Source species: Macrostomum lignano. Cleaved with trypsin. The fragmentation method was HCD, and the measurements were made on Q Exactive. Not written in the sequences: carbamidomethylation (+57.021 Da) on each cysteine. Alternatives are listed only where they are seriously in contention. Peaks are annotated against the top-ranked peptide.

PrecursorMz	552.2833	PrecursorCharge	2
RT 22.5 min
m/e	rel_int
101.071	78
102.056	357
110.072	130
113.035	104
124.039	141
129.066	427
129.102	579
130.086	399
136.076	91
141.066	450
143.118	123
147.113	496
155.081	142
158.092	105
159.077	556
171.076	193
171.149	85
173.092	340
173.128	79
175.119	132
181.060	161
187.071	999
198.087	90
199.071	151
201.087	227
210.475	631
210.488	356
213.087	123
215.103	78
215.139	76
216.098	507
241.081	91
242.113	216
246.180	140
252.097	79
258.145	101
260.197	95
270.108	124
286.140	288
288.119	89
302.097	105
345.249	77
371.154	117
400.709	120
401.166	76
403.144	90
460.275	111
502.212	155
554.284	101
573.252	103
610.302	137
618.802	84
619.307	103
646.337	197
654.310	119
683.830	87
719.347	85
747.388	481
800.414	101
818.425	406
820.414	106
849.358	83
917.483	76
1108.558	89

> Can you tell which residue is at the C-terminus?
Lysine, i.e. K.

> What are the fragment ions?
147.113 -> y1 | 246.180 -> y2 | 345.249 -> y3 | 460.275 -> y4 | 646.337 -> y6 | 747.388 -> y7 | 818.425 -> y8 | 187.071 -> b2 | 286.140 -> b3 | 129.102 -> y1-H2O | 130.086 -> y1-NH3 | 800.414 -> y8-H2O | 400.709 -> y8-H2O^2+ | 159.077 -> a2 | 258.145 -> a3 | 270.108 -> TGE-H2O internal | 288.119 -> TGE internal | 302.097 -> GED internal | 401.166 -> GEDV internal | 403.144 -> TGED internal | 102.056 -> imm(E)

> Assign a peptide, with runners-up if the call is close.
GEVATGEDVVK, 99%

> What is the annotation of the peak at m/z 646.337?
m/z 646.337, ion y6, the last 6 residues (GEDVVK), charge 1+.

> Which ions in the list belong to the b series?
b2 and b3.